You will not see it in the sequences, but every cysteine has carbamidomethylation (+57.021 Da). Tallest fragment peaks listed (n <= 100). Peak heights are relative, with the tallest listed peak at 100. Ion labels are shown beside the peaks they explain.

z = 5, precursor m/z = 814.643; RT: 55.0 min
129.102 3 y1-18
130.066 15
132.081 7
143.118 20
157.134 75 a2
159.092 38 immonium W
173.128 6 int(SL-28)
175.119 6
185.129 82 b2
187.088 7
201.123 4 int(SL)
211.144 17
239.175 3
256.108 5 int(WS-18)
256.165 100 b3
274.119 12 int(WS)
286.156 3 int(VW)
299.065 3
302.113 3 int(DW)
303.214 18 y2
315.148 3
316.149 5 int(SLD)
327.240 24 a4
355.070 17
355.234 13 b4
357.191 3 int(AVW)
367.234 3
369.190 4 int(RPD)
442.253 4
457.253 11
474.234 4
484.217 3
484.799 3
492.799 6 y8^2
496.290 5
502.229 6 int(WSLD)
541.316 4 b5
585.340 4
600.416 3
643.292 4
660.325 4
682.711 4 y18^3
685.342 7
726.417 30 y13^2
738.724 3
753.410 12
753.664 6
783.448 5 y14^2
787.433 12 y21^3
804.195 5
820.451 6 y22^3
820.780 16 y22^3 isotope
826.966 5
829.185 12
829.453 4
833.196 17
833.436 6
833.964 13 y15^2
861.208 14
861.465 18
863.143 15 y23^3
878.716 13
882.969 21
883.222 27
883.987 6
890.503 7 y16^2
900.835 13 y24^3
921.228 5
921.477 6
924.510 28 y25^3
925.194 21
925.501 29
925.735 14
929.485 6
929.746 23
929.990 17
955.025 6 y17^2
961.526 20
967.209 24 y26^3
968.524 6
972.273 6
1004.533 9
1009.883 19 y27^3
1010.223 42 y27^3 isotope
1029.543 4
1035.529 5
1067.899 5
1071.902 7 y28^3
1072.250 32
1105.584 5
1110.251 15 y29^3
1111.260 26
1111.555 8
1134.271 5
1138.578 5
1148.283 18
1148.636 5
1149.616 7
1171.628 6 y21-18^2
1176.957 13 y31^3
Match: ALAVWSLDWQQALQVRGTHELTNPGIAEVTIRPDRK
Estimated confidence: secure
Backbone bonds with an ion: 21 of 35
Protein: Guanine nucleotide-binding protein subunit beta-like protein 1 (GNB1L, Q9BYB4)

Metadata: The sample comes from Homo sapiens. Protein digestion was performed with trypsin. Frag. method: HCD.